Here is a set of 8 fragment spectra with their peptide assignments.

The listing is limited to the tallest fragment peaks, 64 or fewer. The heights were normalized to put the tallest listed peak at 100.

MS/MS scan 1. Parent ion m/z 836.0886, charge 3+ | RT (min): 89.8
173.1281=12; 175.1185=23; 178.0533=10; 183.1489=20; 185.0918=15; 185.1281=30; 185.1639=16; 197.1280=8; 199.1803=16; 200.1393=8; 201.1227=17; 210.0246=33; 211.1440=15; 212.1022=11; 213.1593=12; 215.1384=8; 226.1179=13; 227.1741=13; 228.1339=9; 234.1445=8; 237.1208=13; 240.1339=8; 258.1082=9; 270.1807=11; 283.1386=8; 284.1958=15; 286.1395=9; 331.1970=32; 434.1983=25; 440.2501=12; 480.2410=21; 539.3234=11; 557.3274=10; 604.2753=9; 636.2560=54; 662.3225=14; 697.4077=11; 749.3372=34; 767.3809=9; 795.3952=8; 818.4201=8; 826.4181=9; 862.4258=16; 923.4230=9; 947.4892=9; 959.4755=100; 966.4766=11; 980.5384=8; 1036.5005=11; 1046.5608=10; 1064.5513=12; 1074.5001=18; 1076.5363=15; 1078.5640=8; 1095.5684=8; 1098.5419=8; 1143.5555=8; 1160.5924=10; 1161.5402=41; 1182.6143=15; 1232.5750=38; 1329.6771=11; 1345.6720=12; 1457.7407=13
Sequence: ALVSSVIDNFNIASDPLISDSGDR picked at isotope +1, highly likely, 90%
Modifications: none | Chemical formula: C107H173N29O40 | Theoretical neutral mass: 2504.2395 Da | Intensity explained: 59% | Observed mass: 2505.244 Da (M+1 peak)
Matched peaks: int. IS-28 (173.13); y1 (175.12); int. PL-28 (183.15); b2 (185.13); int. LV-28 (185.16); int. LI-28 (199.18); int. NI-28 (200.14); int. IS (201.12); int. PL (211.14); int. LV (213.16); int. LI (227.17); int. NI (228.13); b3 (284.20); y4 (434.20); b5-18 (440.25); y9^2 (480.24); b6-18 (539.32); b6 (557.33); y6 (636.26); y7 (749.34); y8 (862.43); y9 (959.48); y10 (1074.50); b11-17 (1143.56); b11 (1160.59); y11 (1161.54); y12 (1232.58)

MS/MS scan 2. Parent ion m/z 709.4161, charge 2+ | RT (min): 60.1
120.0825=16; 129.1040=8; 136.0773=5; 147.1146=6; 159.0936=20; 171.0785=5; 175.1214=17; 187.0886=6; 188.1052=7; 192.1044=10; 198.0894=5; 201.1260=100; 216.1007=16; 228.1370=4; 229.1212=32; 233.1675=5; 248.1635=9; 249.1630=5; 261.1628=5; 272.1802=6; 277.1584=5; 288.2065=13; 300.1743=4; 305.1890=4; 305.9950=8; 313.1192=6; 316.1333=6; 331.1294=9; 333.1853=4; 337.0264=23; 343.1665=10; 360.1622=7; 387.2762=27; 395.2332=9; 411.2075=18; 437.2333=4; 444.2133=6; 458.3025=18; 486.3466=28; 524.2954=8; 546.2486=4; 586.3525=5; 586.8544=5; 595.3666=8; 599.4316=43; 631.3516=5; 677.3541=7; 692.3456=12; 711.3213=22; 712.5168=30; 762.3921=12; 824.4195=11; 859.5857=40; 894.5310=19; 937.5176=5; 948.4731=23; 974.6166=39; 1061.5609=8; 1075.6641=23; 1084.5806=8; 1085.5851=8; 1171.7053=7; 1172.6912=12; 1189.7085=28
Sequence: (+42.01)-SVQSDFLLIILK, highly likely, 85%
Modifications: acetylation on the N-terminus | Chemical formula: C67H112N14O19 | Theoretical neutral mass: 1416.8228 Da | Error: -3.6 ppm | Intensity explained: 36% | Observed mass: 1416.818 Da
Matched peaks: Imm-F (120.08); y1-18 (129.10); y1 (147.11); a2 (201.13); b2 (229.12); int. QSD (331.13); b4 (444.21); y10-18^2 (586.35); y10-17^2 (586.85); y10^2 (595.37); y7 (859.59); y8 (974.62); y10-18 (1171.71); y10-17 (1172.69); y10 (1189.71)

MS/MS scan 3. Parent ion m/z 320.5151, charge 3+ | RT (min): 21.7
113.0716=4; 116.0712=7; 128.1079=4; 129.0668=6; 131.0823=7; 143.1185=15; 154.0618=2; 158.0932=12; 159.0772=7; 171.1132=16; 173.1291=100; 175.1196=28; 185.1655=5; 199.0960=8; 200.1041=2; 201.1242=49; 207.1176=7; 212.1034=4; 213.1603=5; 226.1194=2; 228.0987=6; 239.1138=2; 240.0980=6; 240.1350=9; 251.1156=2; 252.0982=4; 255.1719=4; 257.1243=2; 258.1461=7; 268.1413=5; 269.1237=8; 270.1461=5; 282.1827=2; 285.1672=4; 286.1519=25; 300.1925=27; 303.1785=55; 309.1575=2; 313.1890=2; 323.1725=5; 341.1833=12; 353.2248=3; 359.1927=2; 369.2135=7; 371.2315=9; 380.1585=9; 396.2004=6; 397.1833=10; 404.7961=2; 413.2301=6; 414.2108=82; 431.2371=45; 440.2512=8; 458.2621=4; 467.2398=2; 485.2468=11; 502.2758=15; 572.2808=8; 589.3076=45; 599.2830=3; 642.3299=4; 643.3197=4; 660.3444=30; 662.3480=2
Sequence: SLVASAQQR, almost certain, 99%
Modifications: none | Chemical formula: C39H70N14O14 | Theoretical neutral mass: 958.5196 Da | Error: +4.0 ppm | Intensity explained: 81% | Observed mass: 958.523 Da
Matched peaks: int. AS-28 (131.08); int. VA-28 (143.12); y1-17 (158.09); int. AS (159.08); int. VA (171.11); a2 (173.13); y1 (175.12); int. LV-28 (185.17); int. AQ (200.10); b2 (201.12); int. LV (213.16); int. VAS-18 (240.14); int. QQ (257.12); int. VAS (258.15); b3-18 (282.18); y2-18 (285.17); y2-17 (286.15); b3 (300.19); y2 (303.18); b4 (371.23); y3-18 (413.23); y3-17 (414.21); y3 (431.24); b5-18 (440.25); b5 (458.26); y4-17 (485.25); y4 (502.28); y5-17 (572.28); y5 (589.31); y6-18 (642.33); y6-17 (643.32); y6 (660.34)

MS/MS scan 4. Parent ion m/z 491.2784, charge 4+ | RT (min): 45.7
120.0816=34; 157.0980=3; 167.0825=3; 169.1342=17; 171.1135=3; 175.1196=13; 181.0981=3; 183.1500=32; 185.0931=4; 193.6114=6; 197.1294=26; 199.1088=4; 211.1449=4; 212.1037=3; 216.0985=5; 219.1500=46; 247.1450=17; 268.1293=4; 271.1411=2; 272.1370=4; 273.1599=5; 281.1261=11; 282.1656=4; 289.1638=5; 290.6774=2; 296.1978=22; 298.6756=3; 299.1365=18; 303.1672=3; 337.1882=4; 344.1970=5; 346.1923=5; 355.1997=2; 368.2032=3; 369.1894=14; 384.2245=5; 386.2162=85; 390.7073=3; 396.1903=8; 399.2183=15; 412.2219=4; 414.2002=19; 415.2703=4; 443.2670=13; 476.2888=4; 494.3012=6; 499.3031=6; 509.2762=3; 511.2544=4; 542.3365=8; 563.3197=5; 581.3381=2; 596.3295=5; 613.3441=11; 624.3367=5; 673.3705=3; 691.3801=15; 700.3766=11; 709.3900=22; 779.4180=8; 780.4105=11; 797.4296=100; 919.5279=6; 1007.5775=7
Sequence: FVPVVPTSQPIPSNIPNR, almost certain, 99%
Modifications: none | Chemical formula: C90H144N24O25 | Theoretical neutral mass: 1961.0734 Da | Error: +5.6 ppm | Intensity explained: 84% | Observed mass: 1961.084 Da
Matched peaks: Imm-F (120.08); int. PS-28 (157.10); int. PS-18 (167.08); int. VP-28 (169.13); int. PT-28 (171.11); y1 (175.12); int. PT-18 (181.10); int. PI-28 (183.15); int. PS (185.09); y3^2 (193.61); int. VP (197.13); int. PT (199.11); int. PI (211.14); int. PN (212.10); int. SQ (216.10); a2 (219.15); b2 (247.15); y2-17 (272.14); int. PSN-18 (281.13); y2 (289.16); int. VPV (296.20); int. PSN (299.14); b3 (344.20); y3-18 (368.20); y3-17 (369.19); y3 (386.22); y7-17^2 (390.71); y7^2 (399.22); int. IPSN (412.22); int. PTSQ (414.20); a4 (415.27); b4 (443.27); int. PVVPT (494.30); y4 (499.30); int. PIPSN (509.28); int. PTSQP (511.25); b5 (542.34); y5 (613.34); int. PTSQPI (624.34); y6 (700.38); y7-18 (779.42); y7-17 (780.41); y7 (797.43)

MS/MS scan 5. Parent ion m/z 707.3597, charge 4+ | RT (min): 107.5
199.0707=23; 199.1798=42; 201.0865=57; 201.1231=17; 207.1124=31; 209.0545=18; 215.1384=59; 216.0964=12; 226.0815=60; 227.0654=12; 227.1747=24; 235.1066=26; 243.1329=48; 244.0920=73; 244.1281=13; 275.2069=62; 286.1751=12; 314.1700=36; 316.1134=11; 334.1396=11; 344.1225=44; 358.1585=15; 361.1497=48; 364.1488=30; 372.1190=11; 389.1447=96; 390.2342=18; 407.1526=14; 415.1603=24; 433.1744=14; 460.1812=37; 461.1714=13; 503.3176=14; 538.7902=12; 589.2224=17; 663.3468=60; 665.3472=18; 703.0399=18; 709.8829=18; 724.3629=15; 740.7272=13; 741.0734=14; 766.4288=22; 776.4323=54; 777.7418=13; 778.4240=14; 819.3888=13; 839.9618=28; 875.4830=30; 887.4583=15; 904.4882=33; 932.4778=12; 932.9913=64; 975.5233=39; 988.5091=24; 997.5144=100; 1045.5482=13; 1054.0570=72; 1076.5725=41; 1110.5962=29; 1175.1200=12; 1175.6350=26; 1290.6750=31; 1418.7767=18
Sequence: ENYAELLEDAFLKN(+0.98)VTAQIC(+57.02)IDKK, almost certain, 99%
Modifications: deamidation on N14 and carbamidomethylation on C20 | Chemical formula: C125H200N30O42S | Theoretical neutral mass: 2825.4157 Da | Error: -2.1 ppm | Intensity explained: 84% | Observed mass: 2825.410 Da
Matched peaks: int. LL-28 (199.18); int. AE (201.09); int. VT (201.12); int. YA-28 (207.11); int. EL-28 (215.14); a2 (216.10); b2-18 (226.08); b2-17 (227.07); int. LL (227.17); int. YA (235.11); int. EL (243.13); b2 (244.09); int. KN(+0.98) (244.13); y2 (275.21); int. AEL (314.17); int. EDA (316.11); int. DAF (334.14); int. LED (358.16); int. YAE (364.15); b3-18 (389.14); y3 (390.23); b3 (407.15); b4-18 (460.18); y4 (503.32); y9^2 (538.79); b5-18 (589.22); y5 (663.35); y17^3 (665.35); y18^3 (703.04); y12^2 (709.88); y19^3 (740.73); y13^2 (766.43); y6 (776.43); y14^2 (839.96); y15^2 (875.48); y7-17 (887.46); y7 (904.49); y16^2 (932.99); y8 (975.52); y17-18^2 (988.51); y17^2 (997.51); y18-17^2 (1045.55); y18^2 (1054.06); y9 (1076.57); y19^2 (1110.60); y20^2 (1175.12); y10 (1175.64); y11 (1290.68)

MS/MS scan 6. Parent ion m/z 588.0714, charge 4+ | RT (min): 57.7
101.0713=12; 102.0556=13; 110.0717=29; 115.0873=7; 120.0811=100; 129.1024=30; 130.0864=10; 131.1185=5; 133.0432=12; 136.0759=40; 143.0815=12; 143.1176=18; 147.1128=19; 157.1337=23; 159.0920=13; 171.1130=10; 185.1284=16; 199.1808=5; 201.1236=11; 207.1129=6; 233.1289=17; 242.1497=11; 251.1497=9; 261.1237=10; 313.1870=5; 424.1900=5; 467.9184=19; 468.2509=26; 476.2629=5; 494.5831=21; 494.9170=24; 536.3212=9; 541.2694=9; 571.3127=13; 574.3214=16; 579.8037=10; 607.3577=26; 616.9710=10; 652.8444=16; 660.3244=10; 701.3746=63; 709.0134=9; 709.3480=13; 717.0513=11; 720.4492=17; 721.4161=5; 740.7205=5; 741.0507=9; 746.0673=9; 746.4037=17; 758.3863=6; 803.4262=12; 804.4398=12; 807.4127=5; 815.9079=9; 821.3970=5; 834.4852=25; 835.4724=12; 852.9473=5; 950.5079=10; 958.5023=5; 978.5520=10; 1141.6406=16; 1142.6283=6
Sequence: IALHTALNNPYYYLKNEALK, almost certain, 99%
Modifications: none | Chemical formula: C110H169N27O30 | Theoretical neutral mass: 2348.2529 Da | Error: +1.5 ppm | Intensity explained: 54% | Observed mass: 2348.256 Da
Matched peaks: Imm-E (102.06); Imm-H (110.07); y1-18 (129.10); y1-17 (130.09); Imm-Y (136.08); y1 (147.11); a2 (157.13); b2 (185.13); int. PY-28 (233.13); int. LH (251.15); int. PY (261.12); int. PYY (424.19); y11^3 (467.92); y11^3 isotope (468.25); b5 (536.32); y9^2 (571.31); y5 (574.32); b6 (607.36); y10^2 (652.84); y11^2 (701.37); b7 (720.45); y19^3 (746.07); y19^3 isotope (746.40); y12^2 (758.39); b14-17^2 (815.91); b8 (834.49); y8 (978.55); y9 (1141.64)

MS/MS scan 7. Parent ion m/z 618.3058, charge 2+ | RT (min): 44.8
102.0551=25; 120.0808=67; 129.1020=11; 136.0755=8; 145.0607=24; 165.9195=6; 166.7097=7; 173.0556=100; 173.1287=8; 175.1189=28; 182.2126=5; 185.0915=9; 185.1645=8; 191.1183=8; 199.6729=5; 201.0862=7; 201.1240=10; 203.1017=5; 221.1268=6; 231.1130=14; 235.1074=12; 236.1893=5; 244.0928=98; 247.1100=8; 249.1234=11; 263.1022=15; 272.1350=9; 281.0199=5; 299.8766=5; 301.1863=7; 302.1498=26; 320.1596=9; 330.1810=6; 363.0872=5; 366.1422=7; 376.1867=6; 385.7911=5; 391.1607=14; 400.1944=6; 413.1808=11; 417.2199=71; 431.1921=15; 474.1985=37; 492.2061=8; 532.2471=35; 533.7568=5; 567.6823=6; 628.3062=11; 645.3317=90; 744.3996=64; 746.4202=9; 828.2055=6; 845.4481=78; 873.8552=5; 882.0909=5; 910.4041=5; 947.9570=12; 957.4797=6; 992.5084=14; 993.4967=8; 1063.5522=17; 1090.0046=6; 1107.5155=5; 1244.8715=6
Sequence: (+43.01)-EAFTVIDQNR, almost certain, 99%
Modifications: carbamylation on the N-terminus | Chemical formula: C52H82N16O19 | Theoretical neutral mass: 1234.5942 Da | Error: +2.3 ppm | Intensity explained: 76% | Observed mass: 1234.597 Da
Matched peaks: Imm-E (102.06); Imm-F (120.08); a1 (145.06); b1 (173.06); int. TV-28 (173.13); y1 (175.12); int. TV (201.12); int. FT-28 (221.13); int. FT-18 (231.11); b2 (244.09); int. FT (249.12); y2-17 (272.14); int. AFT-18 (302.15); int. AFT (320.16); b3 (391.16); y3-17 (400.19); y3 (417.22); b4-18 (474.20); b4 (492.21); y4 (532.25); y5-17 (628.31); y5 (645.33); y6 (744.40); y7 (845.45); y8 (992.51); y9 (1063.55)

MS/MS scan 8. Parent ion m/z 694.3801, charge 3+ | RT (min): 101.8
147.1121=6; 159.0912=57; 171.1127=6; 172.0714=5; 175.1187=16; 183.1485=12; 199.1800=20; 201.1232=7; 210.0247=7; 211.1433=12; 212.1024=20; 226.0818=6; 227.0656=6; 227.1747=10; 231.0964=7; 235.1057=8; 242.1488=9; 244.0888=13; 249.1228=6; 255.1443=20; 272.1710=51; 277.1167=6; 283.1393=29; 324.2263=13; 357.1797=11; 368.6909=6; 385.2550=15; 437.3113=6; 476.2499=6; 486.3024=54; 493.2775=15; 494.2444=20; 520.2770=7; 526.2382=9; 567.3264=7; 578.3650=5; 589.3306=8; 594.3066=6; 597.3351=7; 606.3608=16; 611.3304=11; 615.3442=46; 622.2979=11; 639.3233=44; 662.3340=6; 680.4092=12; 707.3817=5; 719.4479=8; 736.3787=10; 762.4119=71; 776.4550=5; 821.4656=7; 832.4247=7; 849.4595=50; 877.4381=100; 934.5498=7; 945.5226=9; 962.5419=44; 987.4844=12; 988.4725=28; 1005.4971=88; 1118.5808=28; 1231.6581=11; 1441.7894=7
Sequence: IGWPNAPILIQDFETLPR picked at isotope +1, highly likely, 90%
Modifications: none | Chemical formula: C98H150N24O26 | Theoretical neutral mass: 2079.1153 Da | Intensity explained: 86% | Observed mass: 2080.118 Da (M+1 peak)
Matched peaks: Imm-W (159.09); b2 (171.11); y1 (175.12); int. PI-28 (183.15); int. IL-28 (199.18); int. PI (211.14); int. PN (212.10); int. IL (227.17); int. ET (231.10); int. IQ (242.15); int. FE-28 (249.12); y2-17 (255.14); y2 (272.17); int. FE (277.12); int. PNA (283.14); int. PIL (324.23); y3 (385.26); int. PILI (437.31); y4 (486.30); int. PNAPI (493.28); y8-18^2 (494.24); y5-18 (597.34); int. PNAPIL (606.36); a6 (611.33); y5 (615.34); b6-17 (622.30); b6 (639.32); b7 (736.38); y6 (762.41); a8 (821.47); b8 (849.46); y7 (877.44); a9 (934.55); b9-17 (945.52); b9 (962.54); y8-18 (987.48); y8-17 (988.47); y8 (1005.50); y9 (1118.58); y10 (1231.66); y12 (1441.79)

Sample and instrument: organism=Homo sapiens. Proteins were digested with trypsin. Precursors were fragmented using HCD.